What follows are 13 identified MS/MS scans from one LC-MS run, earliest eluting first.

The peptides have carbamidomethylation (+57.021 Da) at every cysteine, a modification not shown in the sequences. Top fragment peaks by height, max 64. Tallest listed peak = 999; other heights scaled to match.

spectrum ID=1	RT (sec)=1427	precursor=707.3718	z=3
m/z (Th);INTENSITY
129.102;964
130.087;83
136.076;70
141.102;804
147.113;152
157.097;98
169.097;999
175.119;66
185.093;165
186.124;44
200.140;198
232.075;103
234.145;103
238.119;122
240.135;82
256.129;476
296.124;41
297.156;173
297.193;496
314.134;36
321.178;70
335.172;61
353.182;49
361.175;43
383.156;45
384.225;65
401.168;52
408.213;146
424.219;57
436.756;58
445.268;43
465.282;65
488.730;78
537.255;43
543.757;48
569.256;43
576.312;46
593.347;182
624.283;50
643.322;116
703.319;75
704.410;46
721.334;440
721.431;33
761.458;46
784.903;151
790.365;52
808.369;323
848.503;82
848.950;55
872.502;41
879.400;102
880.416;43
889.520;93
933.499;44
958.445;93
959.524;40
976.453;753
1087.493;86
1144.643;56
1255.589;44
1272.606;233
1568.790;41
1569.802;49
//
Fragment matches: 129.102 = y1-H2O; 130.087 = y1-NH3; 141.102 = a2; 147.113 = y1; 157.097 = SP-CO internal; 169.097 = b2; 185.093 = SP internal; 200.140 = AK internal; 234.145 = y2; 238.119 = b3-H2O; 256.129 = b3; 296.124 = PSE-H2O internal; 297.156 = PAQ internal; 297.193 = PAK internal; 314.134 = PSE internal; 321.178 = y3; 335.172 = b4-H2O; 353.182 = b4; 361.175 = y7²⁺; 384.225 = SPAK internal; 401.168 = SPSE internal; 408.213 = y4; 424.219 = b5; 465.282 = PAKPA internal; 488.730 = y10²⁺; 537.255 = y5; 543.757 = y11-H2O²⁺; 569.256 = PASPSE internal; 624.283 = y6; 703.319 = y7-H2O; 721.334 = y7; 784.903 = y16²⁺; 790.365 = y8-H2O; 808.369 = y8; 848.503 = b9; 848.950 = y17²⁺; 879.400 = y9; 958.445 = y10-H2O; 976.453 = y10; 1087.493 = y11-NH3; 1144.643 = b12; 1255.589 = y13-NH3; 1272.606 = y13; 1568.790 = y16; 1569.802 = y16 13C
Sequences that fit:
1) (+26)-AASPAKPAKPAQPASPSESSSK, 0.90
Intensity explained: 87%

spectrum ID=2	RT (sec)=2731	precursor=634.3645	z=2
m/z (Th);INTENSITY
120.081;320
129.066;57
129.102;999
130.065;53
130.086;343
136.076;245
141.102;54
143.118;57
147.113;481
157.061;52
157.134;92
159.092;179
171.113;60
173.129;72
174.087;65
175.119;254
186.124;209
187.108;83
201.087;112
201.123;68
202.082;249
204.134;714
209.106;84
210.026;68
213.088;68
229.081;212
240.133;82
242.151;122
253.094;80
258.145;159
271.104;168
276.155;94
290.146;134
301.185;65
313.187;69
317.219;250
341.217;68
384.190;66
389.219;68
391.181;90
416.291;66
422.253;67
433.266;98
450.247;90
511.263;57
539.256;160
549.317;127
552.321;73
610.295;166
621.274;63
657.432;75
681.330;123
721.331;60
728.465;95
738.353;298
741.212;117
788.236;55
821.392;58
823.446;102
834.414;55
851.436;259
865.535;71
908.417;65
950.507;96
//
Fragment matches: 129.066 = AG internal; 129.102 = y1-H2O; 130.086 = y1-NH3; 143.118 = GI-CO internal; 147.113 = y1; 171.113 = GI internal; 173.129 = SL-CO internal; 174.087 = a2; 186.124 = y2-H2O; 187.108 = y2-NH3; 201.123 = SL internal; 202.082 = b2; 204.134 = y2; 242.151 = AGI internal; 271.104 = b3-H2O; 313.187 = AAGI internal; 317.219 = y3; 341.217 = AGIV internal; 384.190 = b4-H2O; 416.291 = y4; 433.266 = y9²⁺; 511.263 = a5; 539.256 = b5; 610.295 = b6; 657.432 = y7; 681.330 = b7; 721.331 = b8-NH3; 728.465 = y8; 738.353 = b8; 823.446 = a9; 834.414 = b9-NH3; 851.436 = b9; 865.535 = y9; 950.507 = b10
Sequences that fit:
1) NSSLHAAGIVIGK with an M+1 precursor, 0.99
Intensity explained: 65%

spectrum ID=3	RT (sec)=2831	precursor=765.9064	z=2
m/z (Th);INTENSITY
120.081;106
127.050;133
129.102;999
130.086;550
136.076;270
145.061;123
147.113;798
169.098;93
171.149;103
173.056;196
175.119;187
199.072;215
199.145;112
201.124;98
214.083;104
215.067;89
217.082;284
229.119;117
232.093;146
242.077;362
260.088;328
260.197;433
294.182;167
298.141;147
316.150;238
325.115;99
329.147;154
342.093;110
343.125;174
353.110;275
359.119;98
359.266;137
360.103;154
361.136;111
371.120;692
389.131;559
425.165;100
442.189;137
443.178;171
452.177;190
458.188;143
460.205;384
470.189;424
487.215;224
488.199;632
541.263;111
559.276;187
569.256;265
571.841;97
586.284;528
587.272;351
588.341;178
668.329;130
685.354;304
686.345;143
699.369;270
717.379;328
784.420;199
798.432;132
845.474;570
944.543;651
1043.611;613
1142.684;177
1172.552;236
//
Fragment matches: 129.102 = y1-H2O; 130.086 = y1-NH3; 145.061 = a2; 147.113 = y1; 171.149 = VV-CO internal; 173.056 = b2; 199.072 = SE-H2O internal; 199.145 = VV internal; 201.124 = EV-CO internal; 217.082 = SE internal; 229.119 = EV internal; 232.093 = a3; 242.077 = b3-H2O; 260.088 = b3; 260.197 = y2; 298.141 = SEV-H2O internal; 316.150 = SEV internal; 329.147 = NDV internal; 359.119 = END internal; 359.266 = y3; 361.136 = a4; 371.120 = b4-H2O; 389.131 = b4; 458.188 = ENDV internal; 460.205 = a5; 470.189 = b5-H2O; 487.215 = KEND internal; 488.199 = b5; 559.276 = a6; 569.256 = b6-H2O; 571.841 = y10²⁺; 587.272 = b6; 588.341 = y5; 668.329 = b7-H2O; 699.369 = y6-H2O; 717.379 = y6; 845.474 = y7; 944.543 = y8; 1043.611 = y9; 1142.684 = y10; 1172.552 = b11
Sequences that fit:
1) N(deam)GSEVVVKENDVIK, 0.99
Intensity explained: 76%

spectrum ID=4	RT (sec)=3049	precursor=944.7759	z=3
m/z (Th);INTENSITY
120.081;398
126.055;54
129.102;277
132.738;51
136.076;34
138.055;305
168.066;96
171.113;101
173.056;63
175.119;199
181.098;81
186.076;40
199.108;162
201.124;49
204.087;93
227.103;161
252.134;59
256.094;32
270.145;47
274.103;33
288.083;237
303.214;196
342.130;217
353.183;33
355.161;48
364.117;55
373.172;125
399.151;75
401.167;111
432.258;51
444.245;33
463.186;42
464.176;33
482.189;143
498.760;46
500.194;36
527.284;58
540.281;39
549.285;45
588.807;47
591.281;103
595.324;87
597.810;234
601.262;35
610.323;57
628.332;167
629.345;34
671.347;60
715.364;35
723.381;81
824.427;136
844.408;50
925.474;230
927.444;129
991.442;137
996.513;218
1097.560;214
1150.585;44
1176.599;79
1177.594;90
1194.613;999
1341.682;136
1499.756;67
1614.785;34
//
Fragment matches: 120.081 = imm. F; 136.076 = imm. Y; 171.113 = PT-CO internal; 173.056 = b2; 175.119 = y1; 181.098 = PT-H2O internal; 199.108 = PT internal; 227.103 = PE internal; 252.134 = PTA-H2O internal; 256.094 = DGT-H2O internal; 270.145 = PTA internal; 274.103 = DGT internal; 288.083 = b3; 303.214 = y2; 342.130 = PED internal; 364.117 = SEM(ox) internal; 373.172 = a4; 399.151 = PEDG internal; 401.167 = b4; 432.258 = y3; 444.245 = KVSE internal; 463.186 = VSEM(ox) internal; 498.760 = y8²⁺; 540.281 = y9-H2O²⁺; 549.285 = y9²⁺; 588.807 = y10-H2O²⁺; 595.324 = y4; 597.810 = y10²⁺; 610.323 = b6-H2O; 628.332 = b6; 671.347 = y11²⁺; 715.364 = b7; 723.381 = y5; 824.427 = y6; 844.408 = b8; 925.474 = y7; 927.444 = b9-CH4SO; 991.442 = b9; 996.513 = y8; 1097.560 = y9; 1176.599 = y10-H2O; 1177.594 = y10-NH3; 1194.613 = y10; 1341.682 = y11; 1499.756 = y13; 1614.785 = y14
Sequences that fit:
1) GDDIKVSEM(ox)PEDGTFPTATTQYEKR with an M+1 precursor, 0.99
Intensity explained: 79%

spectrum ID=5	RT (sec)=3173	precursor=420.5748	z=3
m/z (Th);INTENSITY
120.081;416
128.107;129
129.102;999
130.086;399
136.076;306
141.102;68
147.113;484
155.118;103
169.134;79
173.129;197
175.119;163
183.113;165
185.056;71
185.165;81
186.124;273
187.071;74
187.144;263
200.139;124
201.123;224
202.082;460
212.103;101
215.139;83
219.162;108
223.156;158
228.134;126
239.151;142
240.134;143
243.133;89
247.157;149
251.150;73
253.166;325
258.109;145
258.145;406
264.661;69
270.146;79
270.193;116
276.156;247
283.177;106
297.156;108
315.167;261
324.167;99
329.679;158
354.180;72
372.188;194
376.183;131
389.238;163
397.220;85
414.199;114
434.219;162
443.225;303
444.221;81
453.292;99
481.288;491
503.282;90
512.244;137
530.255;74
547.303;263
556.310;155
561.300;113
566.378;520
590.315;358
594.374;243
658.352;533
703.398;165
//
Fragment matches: 120.081 = b3-H2O²⁺; 129.102 = y1-H2O; 130.086 = y1-NH3; 147.113 = y1; 186.124 = b2; 239.151 = b3-H2O; 240.134 = b3-NH3; 258.109 = ADA internal; 258.145 = y2-H2O; 270.146 = b6-NH3²⁺; 276.156 = y2; 315.167 = KAD internal; 354.180 = b4-H2O; 372.188 = b4; 389.238 = y3; 443.225 = b5; 503.282 = y4; 556.310 = b6; 590.315 = y5; 703.398 = y6
Sequences that fit:
1) GKADAILSNLEK with an M+1 precursor, 0.99
Intensity explained: 43%

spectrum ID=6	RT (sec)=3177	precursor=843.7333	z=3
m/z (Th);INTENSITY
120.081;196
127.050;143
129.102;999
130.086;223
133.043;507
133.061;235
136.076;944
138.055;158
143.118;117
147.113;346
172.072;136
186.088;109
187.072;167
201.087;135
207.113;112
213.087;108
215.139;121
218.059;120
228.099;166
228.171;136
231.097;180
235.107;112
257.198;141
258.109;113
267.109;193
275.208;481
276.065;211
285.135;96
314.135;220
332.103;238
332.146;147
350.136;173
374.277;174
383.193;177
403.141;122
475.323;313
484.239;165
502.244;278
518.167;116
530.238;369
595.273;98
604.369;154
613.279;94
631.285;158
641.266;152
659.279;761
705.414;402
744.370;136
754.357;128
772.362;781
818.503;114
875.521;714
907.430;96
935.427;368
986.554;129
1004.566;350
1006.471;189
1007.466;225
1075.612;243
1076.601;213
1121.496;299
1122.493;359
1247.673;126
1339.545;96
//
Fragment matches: 120.081 = imm. F; 127.050 = b2-H2O; 129.102 = y1-H2O; 130.086 = y1-NH3; 133.043 = imm. C(cam); 136.076 = imm. Y; 147.113 = y1; 172.072 = GN internal; 186.088 = NA internal; 187.072 = AD internal; 201.087 = AE internal; 207.113 = YA-CO internal; 213.087 = TE-H2O internal; 215.139 = LT internal; 218.059 = CG internal; 228.099 = b3-H2O; 228.171 = VK internal; 231.097 = TE internal; 235.107 = YA internal; 257.198 = y2-H2O; 258.109 = AEG internal; 267.109 = HE internal; 275.208 = y2; 276.065 = DC internal; 285.135 = FH internal; 314.135 = TET-H2O internal; 332.103 = CGN internal; 332.146 = TET internal; 350.136 = YAD internal; 374.277 = y3; 403.141 = CGNA internal; 475.323 = y4; 502.244 = a5; 530.238 = b5; 604.369 = y5; 631.285 = a6; 641.266 = b11²⁺; 659.279 = b6; 705.414 = y6; 744.370 = a7; 754.357 = b7-H2O; 772.362 = b7; 818.503 = y7; 875.521 = y8; 907.430 = a8; 935.427 = b8; 986.554 = y9-H2O; 1004.566 = y9; 1006.471 = b9; 1007.466 = b9 13C; 1075.612 = y10; 1121.496 = b10; 1122.493 = b10 13C
Sequences that fit:
1) GSTFHEIYADCGNAEGLTETVKK with an M+2 precursor, 0.98
Intensity explained: 90%

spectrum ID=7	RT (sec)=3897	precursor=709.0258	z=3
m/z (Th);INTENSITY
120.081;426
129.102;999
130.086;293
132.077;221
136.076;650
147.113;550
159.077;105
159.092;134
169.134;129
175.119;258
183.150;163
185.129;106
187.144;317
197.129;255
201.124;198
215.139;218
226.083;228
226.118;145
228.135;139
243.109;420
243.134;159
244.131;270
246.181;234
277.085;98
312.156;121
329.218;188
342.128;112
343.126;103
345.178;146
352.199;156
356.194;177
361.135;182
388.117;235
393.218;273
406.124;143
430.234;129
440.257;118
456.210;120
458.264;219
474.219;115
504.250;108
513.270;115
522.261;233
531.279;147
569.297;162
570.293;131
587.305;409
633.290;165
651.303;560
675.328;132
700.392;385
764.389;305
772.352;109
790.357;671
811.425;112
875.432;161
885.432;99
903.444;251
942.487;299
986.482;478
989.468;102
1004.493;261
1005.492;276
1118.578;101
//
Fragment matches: 129.102 = y1-H2O; 130.086 = y1-NH3; 147.113 = y1; 226.118 = b2-H2O; 244.131 = b2; 246.181 = y2; 329.218 = y3-CH4SO; 345.178 = SVTG internal; 356.194 = INQ internal; 361.135 = TGSD internal; 393.218 = y3; 430.234 = b4; 458.264 = y4-CH4SO; 504.250 = y4-H2O; 513.270 = b5-H2O; 522.261 = y4; 531.279 = b5; 570.293 = b6-H2O; 587.305 = y5-CH4SO; 633.290 = y5-H2O; 651.303 = y5; 675.328 = b7; 700.392 = y6-CH4SO; 764.389 = y6; 772.352 = b8-H2O; 790.357 = b8; 885.432 = b9-H2O; 903.444 = b9; 942.487 = y8-CH4SO; 986.482 = b10-H2O; 989.468 = y8-NH3; 1004.493 = b10; 1005.492 = b10 13C
Sequences that fit:
1) KDSVTGSDLTINQIEEM(ox)VK with an M+2 precursor, 0.99
Intensity explained: 60%

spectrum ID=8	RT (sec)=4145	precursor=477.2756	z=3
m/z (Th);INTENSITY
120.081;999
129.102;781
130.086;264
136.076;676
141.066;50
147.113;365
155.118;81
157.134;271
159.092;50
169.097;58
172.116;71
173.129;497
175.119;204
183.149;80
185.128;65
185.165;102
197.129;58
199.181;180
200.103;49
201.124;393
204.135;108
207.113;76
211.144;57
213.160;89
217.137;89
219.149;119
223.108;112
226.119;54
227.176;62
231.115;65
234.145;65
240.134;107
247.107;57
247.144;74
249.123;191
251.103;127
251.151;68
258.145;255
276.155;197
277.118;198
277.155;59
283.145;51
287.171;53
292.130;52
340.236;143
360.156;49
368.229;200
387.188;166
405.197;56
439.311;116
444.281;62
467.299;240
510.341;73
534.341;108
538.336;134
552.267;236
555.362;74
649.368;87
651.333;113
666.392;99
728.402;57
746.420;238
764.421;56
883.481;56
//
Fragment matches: 120.081 = imm. F; 129.102 = y1-H2O; 130.086 = y1-NH3; 147.113 = y1; 155.118 = b1; 251.151 = b3-H2O; 258.145 = y2-H2O; 276.155 = y2; 340.236 = a4; 368.229 = b4; 387.188 = y3-H2O; 405.197 = y3; 467.299 = b5; 510.341 = a6; 538.336 = b6; 552.267 = y4; 649.368 = b7-NH3; 651.333 = y5; 666.392 = b7; 764.421 = y6
Sequences that fit:
1) (+26)-KGGVVAQLVFEEK, 0.85
Intensity explained: 46%

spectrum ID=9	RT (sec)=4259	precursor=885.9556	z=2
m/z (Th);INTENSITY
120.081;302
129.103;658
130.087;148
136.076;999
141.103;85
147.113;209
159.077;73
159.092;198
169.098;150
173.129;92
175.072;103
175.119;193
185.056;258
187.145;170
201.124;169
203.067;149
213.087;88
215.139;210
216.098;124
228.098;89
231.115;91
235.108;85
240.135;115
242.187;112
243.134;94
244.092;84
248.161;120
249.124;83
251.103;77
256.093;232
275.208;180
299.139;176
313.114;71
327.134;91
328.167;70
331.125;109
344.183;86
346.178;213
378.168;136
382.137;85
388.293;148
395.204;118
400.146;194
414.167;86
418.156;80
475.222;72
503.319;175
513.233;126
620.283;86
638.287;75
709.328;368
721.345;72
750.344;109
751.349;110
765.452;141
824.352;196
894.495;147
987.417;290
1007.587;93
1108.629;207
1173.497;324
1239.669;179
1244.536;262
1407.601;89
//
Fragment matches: 129.103 = y1-H2O; 130.087 = y1-NH3; 136.076 = imm. Y; 147.113 = y1; 175.072 = a2; 185.056 = b2-H2O; 203.067 = b2; 216.098 = SAG internal; 256.093 = b3-H2O; 275.208 = y2; 313.114 = b4-H2O; 328.167 = LMT-H2O internal; 331.125 = b4; 344.183 = TIE internal; 346.178 = LMT internal; 378.168 = YVD internal; 388.293 = y3; 400.146 = b5-H2O; 418.156 = b5; 475.222 = MTIE internal; 503.319 = y4; 513.233 = b6-H2O; 765.452 = y6; 894.495 = y7; 1007.587 = y8; 1108.629 = y9; 1239.669 = y10
Sequences that fit:
1) DSAGSLMTIEYVDLKK with an M+1 precursor, 0.99
Intensity explained: 50%

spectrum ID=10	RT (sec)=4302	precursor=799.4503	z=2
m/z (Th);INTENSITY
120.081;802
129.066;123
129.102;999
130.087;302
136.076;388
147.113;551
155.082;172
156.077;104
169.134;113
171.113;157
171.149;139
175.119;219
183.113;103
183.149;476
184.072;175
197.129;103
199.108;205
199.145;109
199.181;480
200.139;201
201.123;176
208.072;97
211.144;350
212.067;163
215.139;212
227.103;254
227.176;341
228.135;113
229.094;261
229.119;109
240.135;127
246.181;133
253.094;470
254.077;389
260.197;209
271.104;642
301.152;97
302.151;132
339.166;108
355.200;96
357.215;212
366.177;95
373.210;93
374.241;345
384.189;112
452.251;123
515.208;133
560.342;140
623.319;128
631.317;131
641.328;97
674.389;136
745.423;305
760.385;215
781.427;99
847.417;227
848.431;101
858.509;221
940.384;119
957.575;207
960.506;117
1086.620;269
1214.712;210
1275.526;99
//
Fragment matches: 129.066 = a1; 129.102 = y1-H2O; 130.087 = y1-NH3; 147.113 = y1; 253.094 = b2-H2O; 254.077 = b2-NH3; 260.197 = y2; 271.104 = b2; 301.152 = NSV internal; 357.215 = y3-NH3; 366.177 = b3-H2O; 374.241 = y3; 384.189 = b3; 560.342 = y5; 623.319 = b5-H2O; 641.328 = b5; 674.389 = y6; 745.423 = y7; 858.509 = y8; 957.575 = y9; 1086.620 = y10; 1214.712 = y11
Sequences that fit:
1) (ac)-NNIKEVIANSVNLK, 0.85
Intensity explained: 44%

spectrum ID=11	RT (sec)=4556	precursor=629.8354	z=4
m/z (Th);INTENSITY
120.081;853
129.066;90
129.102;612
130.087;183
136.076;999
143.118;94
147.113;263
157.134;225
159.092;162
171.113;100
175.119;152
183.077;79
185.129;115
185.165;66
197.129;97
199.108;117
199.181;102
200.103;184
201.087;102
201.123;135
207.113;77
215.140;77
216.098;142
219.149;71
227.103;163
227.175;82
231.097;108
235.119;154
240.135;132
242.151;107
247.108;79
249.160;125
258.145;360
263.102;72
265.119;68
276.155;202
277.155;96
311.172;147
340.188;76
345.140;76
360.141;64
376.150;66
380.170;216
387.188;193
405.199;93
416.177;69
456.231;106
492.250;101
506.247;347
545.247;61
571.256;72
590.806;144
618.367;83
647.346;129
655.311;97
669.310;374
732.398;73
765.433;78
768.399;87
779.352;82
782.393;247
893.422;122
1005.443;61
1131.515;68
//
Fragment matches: 120.081 = imm. F; 129.066 = GA internal; 129.102 = b2²⁺; 130.087 = y1-NH3; 136.076 = imm. Y; 143.118 = LG-CO internal; 147.113 = y1; 157.134 = AL-CO internal; 171.113 = LG internal; 183.077 = EA-H2O internal; 185.129 = AL internal; 199.181 = LL-CO internal; 200.103 = AQ internal; 201.087 = EA internal; 216.098 = SQ internal; 227.175 = LL internal; 231.097 = TE internal; 242.151 = QL internal; 247.108 = YT-H2O internal; 249.160 = LY-CO internal; 258.145 = y2-H2O; 263.102 = DF internal; 265.119 = YT internal; 276.155 = y2; 277.155 = LY internal; 345.140 = SQE internal; 360.141 = TEE internal; 387.188 = y3-H2O; 405.199 = y3; 416.177 = SQEA internal; 506.247 = y4; 590.806 = b10²⁺; 618.367 = b5; 647.346 = b11²⁺; 669.310 = y5; 732.398 = b13²⁺; 765.433 = b6; 768.399 = y14²⁺; 782.393 = y6; 893.422 = y7-NH3
Sequences that fit:
1) KKDFVFSQEALLGAAQLYTEEK with an M+1 precursor, 0.99
Intensity explained: 75%

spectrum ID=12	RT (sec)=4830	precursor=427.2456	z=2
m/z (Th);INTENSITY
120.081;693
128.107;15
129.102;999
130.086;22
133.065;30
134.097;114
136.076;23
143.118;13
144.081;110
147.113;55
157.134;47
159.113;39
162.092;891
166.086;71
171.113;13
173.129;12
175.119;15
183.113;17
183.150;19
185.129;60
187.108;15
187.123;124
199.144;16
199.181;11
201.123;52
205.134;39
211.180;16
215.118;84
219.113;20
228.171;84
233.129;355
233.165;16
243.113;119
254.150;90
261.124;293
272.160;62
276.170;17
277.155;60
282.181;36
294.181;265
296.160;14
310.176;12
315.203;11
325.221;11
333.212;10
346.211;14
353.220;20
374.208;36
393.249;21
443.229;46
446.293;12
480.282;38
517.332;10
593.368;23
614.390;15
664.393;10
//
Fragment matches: 120.081 = imm. F; 157.134 = AL-CO internal; 159.113 = SV-CO internal; 162.092 = a1; 166.086 = y1; 173.129 = LS-CO internal; 183.113 = LS-H2O internal; 185.129 = AL internal; 187.108 = SV internal; 201.123 = LS internal; 228.171 = VK internal; 233.129 = a2; 243.113 = b2-H2O; 254.150 = ALS-H2O internal; 261.124 = b2; 272.160 = ALS internal; 276.170 = y2-H2O; 277.155 = y2-NH3; 294.181 = y2; 315.203 = SVK internal; 346.211 = a3; 374.208 = b3; 393.249 = y3; 443.229 = b4-H2O; 480.282 = y4; 593.368 = y5
Sequences that fit:
1) (ac)-FALSVKF, 0.90
Intensity explained: 64%

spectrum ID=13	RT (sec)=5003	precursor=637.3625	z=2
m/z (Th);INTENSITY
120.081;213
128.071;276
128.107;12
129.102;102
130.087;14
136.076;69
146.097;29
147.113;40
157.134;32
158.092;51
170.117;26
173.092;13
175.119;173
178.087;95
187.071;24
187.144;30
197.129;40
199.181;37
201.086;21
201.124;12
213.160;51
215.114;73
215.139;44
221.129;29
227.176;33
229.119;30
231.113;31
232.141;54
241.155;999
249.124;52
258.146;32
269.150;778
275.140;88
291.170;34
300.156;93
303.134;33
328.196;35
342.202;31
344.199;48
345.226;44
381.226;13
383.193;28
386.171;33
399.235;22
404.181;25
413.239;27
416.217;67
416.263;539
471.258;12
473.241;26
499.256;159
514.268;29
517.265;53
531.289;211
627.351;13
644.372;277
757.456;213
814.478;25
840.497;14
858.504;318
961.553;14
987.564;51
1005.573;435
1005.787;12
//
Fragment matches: 120.081 = imm. F; 158.092 = y1-NH3; 175.119 = y1; 187.071 = DA internal; 187.144 = TL-CO internal; 197.129 = TL-H2O internal; 199.181 = LI-CO internal; 201.124 = ID-CO internal; 215.114 = y2-NH3; 215.139 = TL internal; 221.129 = FT-CO internal; 227.176 = LI internal; 229.119 = ID internal; 231.113 = FT-H2O internal; 232.141 = y2; 241.155 = a2; 249.124 = FT internal; 269.150 = b2; 300.156 = IDA internal; 328.196 = y3-NH3; 342.202 = LID internal; 345.226 = y3; 399.235 = y4-NH3; 413.239 = LIDA internal; 416.217 = b3; 416.263 = y4; 499.256 = b4-H2O; 517.265 = b4; 531.289 = y5; 627.351 = y6-NH3; 644.372 = y6; 757.456 = y7; 840.497 = y8-H2O; 858.504 = y8; 987.564 = y9-H2O; 1005.573 = y9
Sequences that fit:
1) (+26)-LEFTLIDALGR, 0.85
Intensity explained: 81%

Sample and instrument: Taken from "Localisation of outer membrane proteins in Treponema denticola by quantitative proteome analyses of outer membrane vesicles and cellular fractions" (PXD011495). Sample origin: Treponema denticola ATCC 35405. Recorded for this sample: strain: ATCC 35405. The sample was digested using trypsin. Acquisition details: instrument Q Exactive, fragmentation HCD.